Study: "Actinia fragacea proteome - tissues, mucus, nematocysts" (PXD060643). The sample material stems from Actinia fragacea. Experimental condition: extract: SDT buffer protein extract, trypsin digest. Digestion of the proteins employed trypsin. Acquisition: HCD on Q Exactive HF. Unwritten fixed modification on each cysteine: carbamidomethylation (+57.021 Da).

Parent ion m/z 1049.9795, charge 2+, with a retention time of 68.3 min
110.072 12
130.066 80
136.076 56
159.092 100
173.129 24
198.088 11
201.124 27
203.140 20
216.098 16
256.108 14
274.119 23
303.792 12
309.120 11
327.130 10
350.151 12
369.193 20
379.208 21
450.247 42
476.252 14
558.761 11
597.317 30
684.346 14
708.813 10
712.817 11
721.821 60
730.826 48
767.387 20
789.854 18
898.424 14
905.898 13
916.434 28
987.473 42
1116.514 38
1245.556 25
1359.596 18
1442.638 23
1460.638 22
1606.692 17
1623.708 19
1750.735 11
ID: AVAHAFSTMAEENTYWSLA (0.99)
PTMs: none
Molecular formula: C94H135N23O30S
Calculated mass: 2097.9466 Da
Mass error: -1.0 ppm
Intensity explained: 81%
Protein match: Failed axon connections homolog (LOC116292858, A0A6P8HM51)
Measured neutral mass: 2097.944 Da
Assigned peaks:
110.072 → imm(H)
136.076 → imm(Y)
159.092 → imm(W)
173.129 → internal SL-CO
198.088 → internal NT-H2O
201.124 → internal SL
203.140 → y2
216.098 → internal NT
256.108 → internal WS-H2O
274.119 → internal WS
350.151 → internal YW
379.208 → b4
450.247 → b5
476.252 → y4
558.761 → b11^2
597.317 → b6
684.346 → b7
721.821 → b14-H2O^2
730.826 → b14^2
767.387 → b8-H2O
898.424 → b9-H2O
916.434 → b9
987.473 → b10
1116.514 → b11
1245.556 → b12
1359.596 → b13
1442.638 → b14-H2O
1460.638 → b14
1606.692 → b15-NH3
1623.708 → b15